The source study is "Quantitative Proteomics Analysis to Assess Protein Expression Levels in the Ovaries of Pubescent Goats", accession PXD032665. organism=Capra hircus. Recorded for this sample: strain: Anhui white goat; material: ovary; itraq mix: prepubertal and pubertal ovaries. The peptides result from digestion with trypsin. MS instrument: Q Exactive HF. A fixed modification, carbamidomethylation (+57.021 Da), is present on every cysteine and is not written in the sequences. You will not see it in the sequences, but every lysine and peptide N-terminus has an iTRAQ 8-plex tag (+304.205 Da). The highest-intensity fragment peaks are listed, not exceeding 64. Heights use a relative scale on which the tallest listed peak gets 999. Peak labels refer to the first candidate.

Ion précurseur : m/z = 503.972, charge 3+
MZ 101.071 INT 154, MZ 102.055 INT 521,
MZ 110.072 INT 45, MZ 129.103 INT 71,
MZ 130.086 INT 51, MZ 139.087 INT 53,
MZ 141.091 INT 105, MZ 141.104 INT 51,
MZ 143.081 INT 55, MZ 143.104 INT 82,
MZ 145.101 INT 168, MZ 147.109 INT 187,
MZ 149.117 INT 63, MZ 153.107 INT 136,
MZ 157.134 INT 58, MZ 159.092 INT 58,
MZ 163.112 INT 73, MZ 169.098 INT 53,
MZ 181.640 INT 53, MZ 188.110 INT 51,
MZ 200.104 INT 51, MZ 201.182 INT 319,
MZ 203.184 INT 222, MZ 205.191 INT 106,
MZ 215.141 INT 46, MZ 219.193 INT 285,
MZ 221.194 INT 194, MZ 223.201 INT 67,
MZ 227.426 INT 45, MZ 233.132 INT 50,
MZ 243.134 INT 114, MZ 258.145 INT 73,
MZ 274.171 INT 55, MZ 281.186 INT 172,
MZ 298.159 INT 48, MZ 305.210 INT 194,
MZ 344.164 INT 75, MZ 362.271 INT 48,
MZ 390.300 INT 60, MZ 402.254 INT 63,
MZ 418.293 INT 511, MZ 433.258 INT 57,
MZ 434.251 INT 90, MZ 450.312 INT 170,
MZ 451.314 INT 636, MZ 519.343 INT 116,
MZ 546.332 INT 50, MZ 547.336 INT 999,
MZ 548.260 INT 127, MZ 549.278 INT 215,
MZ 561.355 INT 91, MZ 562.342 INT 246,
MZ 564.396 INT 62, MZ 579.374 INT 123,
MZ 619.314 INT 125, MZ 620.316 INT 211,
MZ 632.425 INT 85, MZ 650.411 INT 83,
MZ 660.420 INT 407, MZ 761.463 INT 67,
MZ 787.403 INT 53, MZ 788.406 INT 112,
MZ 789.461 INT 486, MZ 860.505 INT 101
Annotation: [(451.314, "y1+ +K"), (579.374, "y2+ +Q"), (650.411, "y3+ +A"), (418.293, "b1+ +L"), (547.336, "b2+ +E"), (660.420, "b3+ +L"), (789.461, "b4+ +E"), (860.505, "b5+ +A"), (562.342, "y2-NH3+"), (390.300, "a1+"), (519.343, "a2+"), (632.425, "a3+"), (761.463, "a4+"), (143.081, "int. AA"), (200.104, "int. AQ"), (243.134, "int. EL"), (101.071, "immonium Q"), (102.055, "immonium E"), (305.210, "whole tag")]
Plausible peptides:
* LELEAAQK: 0.99
Elemental formula: C53[13C]14H116N16[15N]2O20 | Calculated monoisotopic mass: 1508.9024 Da | Intensity explained: 52% | Backbone bonds with an ion: 7 of 7 | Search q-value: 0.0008 | Source protein: Importin subunit beta-1 (KPNB1, A0A452ENC7) | Residues: 16-23 | Protein's organism: Capra hircus | Neutral mass: 1508.894 Da | Residues whose order the peaks leave open: none